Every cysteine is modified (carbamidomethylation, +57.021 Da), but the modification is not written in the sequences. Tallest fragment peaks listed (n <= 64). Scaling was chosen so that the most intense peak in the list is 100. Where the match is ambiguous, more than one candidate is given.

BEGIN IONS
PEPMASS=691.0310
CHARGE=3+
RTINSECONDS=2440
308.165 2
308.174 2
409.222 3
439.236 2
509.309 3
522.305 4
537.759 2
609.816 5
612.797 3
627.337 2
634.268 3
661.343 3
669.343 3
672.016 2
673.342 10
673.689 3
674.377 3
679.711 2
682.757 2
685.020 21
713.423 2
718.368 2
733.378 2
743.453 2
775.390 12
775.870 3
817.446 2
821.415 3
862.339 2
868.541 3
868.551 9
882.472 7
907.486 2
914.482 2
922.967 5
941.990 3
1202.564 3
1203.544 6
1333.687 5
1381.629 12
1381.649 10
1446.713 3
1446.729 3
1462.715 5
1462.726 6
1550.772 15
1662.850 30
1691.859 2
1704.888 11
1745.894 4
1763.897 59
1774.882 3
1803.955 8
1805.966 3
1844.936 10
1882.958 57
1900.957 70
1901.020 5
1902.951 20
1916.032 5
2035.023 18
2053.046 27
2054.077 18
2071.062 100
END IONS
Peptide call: GIHTLSQLATEEMEISRR
Match probability: 0.90
PTMs: none
Monoisotopic mass: 2070.0528 Da
Mass error: +8.9 ppm
Bonds covered: 6 of 17
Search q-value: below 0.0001
Observed mass: 2070.071 Da
Residues the ladder does not order: Q7-R18
Identified fragments:
precursor+: 2071.062
y16+: 1900.957
y15+: 1763.897
y16-H2O+: 1882.958
y14+: 1662.850
precursor-H2O+++: 685.020
y13++: 775.390
y12+: 1462.726
b5+: 522.305
y15-H2O+: 1745.894
b4+: 409.222
y16-H2O++: 941.990
b3+: 308.174
y17+++: 672.016

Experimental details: The sample originates from Chryseobacterium nematophagum. Conditions of this sample: material: culture supernatant (secreted proteins); genotype: wild type; time: overnight culture; extract: TCA precipitation. The peptides result from digestion with trypsin. MS instrument: timsTOF HT.